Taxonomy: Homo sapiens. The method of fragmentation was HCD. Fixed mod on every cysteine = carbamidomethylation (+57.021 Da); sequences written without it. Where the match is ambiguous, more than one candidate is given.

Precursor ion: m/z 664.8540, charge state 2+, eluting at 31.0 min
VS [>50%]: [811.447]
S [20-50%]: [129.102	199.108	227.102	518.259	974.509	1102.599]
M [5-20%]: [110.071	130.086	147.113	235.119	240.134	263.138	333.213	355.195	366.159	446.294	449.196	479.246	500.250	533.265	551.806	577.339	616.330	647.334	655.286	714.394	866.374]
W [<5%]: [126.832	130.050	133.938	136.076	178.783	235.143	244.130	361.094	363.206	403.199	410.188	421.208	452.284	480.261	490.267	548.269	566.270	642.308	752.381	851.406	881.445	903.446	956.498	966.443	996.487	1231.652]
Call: PEKYPHMLSVK (99%)
Modifications: none
Monoisotopic mass: 1327.6958 Da
Precursor error: -1.8 ppm
Measured neutral mass: 1327.693 Da
Fragment annotation: {"imm. H": 110.071, "y(1)-18": 129.102, "y(1)-17": 130.086, "imm. Y": 136.076, "y(1)": 147.113, "a(2)": 199.108, "b(2)": 227.102, "PH internal": 235.119, "y(3)": 333.213, "b(3)": 355.195, "PHM internal": 366.159, "EKY-18 internal": 403.199, "EKY internal": 421.208, "y(4)": 446.294, "y(8)-17^2+": 479.246, "a(4)": 490.267, "b(4)-18": 500.250, "b(4)": 518.259, "b(9)-18^2+": 533.265, "y(9)^2+": 551.806, "PHMLS internal": 566.270, "y(5)": 577.339, "y(10)^2+": 616.330, "y(6)": 714.394, "b(6)": 752.381, "y(7)": 811.447, "b(7)-17": 866.374, "y(8)-18": 956.498, "y(8)": 974.509, "b(8)": 996.487, "y(9)": 1102.599, "y(10)": 1231.652}